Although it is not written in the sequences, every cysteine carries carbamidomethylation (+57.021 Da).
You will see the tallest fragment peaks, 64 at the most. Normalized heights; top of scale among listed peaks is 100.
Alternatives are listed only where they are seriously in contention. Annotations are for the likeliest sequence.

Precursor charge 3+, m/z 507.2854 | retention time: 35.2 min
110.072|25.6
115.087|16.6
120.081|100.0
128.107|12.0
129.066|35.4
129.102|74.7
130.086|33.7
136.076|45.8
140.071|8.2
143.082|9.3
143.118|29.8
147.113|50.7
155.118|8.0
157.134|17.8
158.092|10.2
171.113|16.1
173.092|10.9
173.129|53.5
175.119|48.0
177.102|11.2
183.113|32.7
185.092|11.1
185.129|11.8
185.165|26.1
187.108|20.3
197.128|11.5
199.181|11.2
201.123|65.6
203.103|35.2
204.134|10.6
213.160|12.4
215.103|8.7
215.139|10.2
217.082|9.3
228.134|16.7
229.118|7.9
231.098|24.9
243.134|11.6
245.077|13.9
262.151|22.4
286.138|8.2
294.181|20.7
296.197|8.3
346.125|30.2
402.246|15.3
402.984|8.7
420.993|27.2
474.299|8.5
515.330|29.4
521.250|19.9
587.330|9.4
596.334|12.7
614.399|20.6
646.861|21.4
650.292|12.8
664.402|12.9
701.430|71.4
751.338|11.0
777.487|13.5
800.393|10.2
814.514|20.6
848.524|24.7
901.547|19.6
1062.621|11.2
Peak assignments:
147.113: y1
294.181: y2
204.134: y3 2+
664.402: y5
777.487: y6
848.524: y7
474.299: y8 2+
1062.621: y9
596.334: y10 2+
646.861: y11 2+
129.066: b2
228.134: b3
129.102: y1-H2O
130.086: y1-NH3
587.330: y10-H2O 2+
286.138: DVA internal
346.125: TED internal
120.081: F immonium
Top candidate: GAVTEDVALKEIFK (confidence 0.99)
Molecular formula: C69H114N16O22; Precursor mass error: +3.3 ppm; Cleavages seen: 11 of 13; From protein: Ribonuclease T (rnt, B6ENQ3); Position in protein: 89-102; Protein's organism: Aliivibrio salmonicida; Neutral mass: 1518.834 Da; Residues whose order the peaks leave open: G1-A2, K10-E11
Likely also present: LSISVLVQR (2+), giving y1 175.119, b2 201.123, y3 402.246, y4 515.330, y5 614.399, y6 701.430, y7 814.514, y8 901.547

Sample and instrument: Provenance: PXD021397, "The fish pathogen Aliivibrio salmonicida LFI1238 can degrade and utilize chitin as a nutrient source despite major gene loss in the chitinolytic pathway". Origin (species): Aliivibrio salmonicida LFI1238. Conditions of this sample: strain: LFI1238; medium: minimal medium with 1% beta-chitin as sole carbon source; time: mid-exponential phase. The protease used was trypsin. The spectra come from Q Exactive, and fragmentation was by HCD.